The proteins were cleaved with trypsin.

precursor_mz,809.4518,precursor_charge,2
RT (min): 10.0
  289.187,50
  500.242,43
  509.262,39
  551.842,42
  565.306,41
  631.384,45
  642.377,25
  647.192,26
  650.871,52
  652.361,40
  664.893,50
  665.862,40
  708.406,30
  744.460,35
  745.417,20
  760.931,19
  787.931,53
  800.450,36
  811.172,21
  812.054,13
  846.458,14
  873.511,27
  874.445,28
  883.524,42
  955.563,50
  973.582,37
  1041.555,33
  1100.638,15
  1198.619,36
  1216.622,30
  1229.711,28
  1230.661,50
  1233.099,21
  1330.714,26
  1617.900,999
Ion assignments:
- 289.19: y3
- 631.38: y7
- 744.46: y8
- 873.51: y9
- 1229.71: y12
- 664.89: y13++
- 708.41: y14++
- 745.42: b7
- 874.45: b8
- 565.31: b11++
- 1216.62: b12
- 955.56: y10-NH3
- 500.24: b5-H2O
- 1041.56: b10-NH3
- 1198.62: b12-H2O
- 846.46: a8
- 800.45: precursor-H2O++
- 1617.90: precursor
Best match: TTSVEKVEIAASIAAK (almost certain)
Mods: none
Chemical formula: C70H124N18O25
Calculated mass: 1616.8985 Da
Bond coverage: 9 of 15
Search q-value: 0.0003
Residues the ladder does not order: E5-V7, A14-K16